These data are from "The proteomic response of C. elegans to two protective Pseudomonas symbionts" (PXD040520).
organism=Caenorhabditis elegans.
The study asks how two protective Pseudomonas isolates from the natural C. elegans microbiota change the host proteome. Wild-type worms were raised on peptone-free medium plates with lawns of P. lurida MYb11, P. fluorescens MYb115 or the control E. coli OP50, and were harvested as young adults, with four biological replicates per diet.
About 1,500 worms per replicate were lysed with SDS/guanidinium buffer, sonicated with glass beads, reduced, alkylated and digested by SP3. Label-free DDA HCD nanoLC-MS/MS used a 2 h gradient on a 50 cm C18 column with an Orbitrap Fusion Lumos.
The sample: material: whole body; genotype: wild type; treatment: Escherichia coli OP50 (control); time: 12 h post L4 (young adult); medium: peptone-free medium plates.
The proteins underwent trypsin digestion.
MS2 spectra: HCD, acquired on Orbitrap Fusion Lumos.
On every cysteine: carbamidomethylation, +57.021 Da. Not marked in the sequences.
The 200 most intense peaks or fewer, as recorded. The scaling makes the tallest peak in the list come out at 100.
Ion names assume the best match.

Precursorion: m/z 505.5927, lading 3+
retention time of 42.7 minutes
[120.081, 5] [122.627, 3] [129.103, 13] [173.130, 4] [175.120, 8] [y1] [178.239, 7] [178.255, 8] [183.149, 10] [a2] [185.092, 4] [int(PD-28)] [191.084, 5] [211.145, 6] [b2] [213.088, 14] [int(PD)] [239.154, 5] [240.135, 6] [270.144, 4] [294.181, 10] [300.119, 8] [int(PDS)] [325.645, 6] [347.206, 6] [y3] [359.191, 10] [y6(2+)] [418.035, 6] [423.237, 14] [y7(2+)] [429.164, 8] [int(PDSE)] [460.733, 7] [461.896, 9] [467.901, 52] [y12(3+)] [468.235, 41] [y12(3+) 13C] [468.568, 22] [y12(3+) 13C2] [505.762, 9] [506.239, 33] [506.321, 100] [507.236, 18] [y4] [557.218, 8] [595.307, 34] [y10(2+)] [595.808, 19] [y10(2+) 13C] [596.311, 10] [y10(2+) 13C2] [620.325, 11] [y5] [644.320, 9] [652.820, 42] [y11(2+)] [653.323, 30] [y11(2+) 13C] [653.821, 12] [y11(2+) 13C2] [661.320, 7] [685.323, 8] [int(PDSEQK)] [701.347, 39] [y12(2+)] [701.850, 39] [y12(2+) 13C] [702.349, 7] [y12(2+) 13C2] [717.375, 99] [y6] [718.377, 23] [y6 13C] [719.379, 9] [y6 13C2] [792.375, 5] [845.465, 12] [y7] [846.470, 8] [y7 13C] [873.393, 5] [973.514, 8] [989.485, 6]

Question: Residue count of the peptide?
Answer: 13 residues long.

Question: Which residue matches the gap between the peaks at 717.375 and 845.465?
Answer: The distance between the peaks is 128.090, which fits the residue mass of lysine (K), 128.095.

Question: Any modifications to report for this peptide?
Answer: None to report.

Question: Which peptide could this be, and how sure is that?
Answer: LPDSEQKPLCTAR, 99%